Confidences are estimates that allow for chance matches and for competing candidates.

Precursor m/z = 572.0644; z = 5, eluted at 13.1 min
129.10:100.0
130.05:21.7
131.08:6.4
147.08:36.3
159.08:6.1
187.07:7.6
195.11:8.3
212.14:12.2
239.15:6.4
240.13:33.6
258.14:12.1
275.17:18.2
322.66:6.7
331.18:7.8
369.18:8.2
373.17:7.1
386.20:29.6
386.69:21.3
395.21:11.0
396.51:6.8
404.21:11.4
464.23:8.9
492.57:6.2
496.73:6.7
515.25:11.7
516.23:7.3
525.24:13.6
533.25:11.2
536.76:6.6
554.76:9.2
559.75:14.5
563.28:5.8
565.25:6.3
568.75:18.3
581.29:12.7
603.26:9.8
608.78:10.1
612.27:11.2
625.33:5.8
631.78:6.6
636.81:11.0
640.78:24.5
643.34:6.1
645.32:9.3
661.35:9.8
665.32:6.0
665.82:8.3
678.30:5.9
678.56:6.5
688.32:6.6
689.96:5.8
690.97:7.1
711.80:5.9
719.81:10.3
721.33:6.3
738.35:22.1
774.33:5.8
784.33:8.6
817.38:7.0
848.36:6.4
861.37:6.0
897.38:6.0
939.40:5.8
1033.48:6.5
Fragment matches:
147.08 → y1
275.17 → y2
404.21 → y3
533.25 → y4
661.35 → y5
331.18 → y5^2+
395.21 → y6^2+
1033.48 → y8
581.29 → y9^2+
645.32 → y10^2+
738.35 → y12^2+
492.57 → y12^3+
817.38 → y14^2+
496.73 → b9^2+
525.24 → b10^2+
568.75 → b11^2+
612.27 → b12^2+
640.78 → b13^2+
719.81 → b15^2+
784.33 → b16^2+
848.36 → b17^2+
689.96 → b20^3+
861.37 → b24^3+
130.05 → y1-NH3
258.14 → y2-NH3
386.20 → y3-H2O
515.25 → y4-H2O
516.23 → y4-NH3
643.34 → y5-H2O
322.66 → y5-NH3^2+
386.69 → y6-NH3^2+
636.81 → y10-NH3^2+
212.14 → b2-CH4SO
559.75 → b11-H2O^2+
603.26 → b12-H2O^2+
631.78 → b13-H2O^2+
131.08 → internal AS-CO
159.08 → internal AS
187.07 → internal EG
373.17 → internal KED
Proposed sequence: KM[Oxidation]ASEREGSGSSGTGEQKEDQKEEKQ, secure
Modifications: oxidation on M2
Theoretical neutral mass: 2855.2839 Da
Matched intensity: 63%
Backbone bonds with an ion: 16 of 25
Protein match: Stress-70 protein, mitochondrial (HSPA9, P38646)
Protein positions: 654-679
Neutral mass: 2855.286 Da

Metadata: Species of origin: Homo sapiens. Sample details: clinical group: histologically normal; time: adult; material: frontal cortex; extract: basic reversed-phase peptide fractionation; method: basic reversed-phase fractionation, LTQ Orbitrap Elite; fraction: 01. The technique used to fragment the peptides was HCD.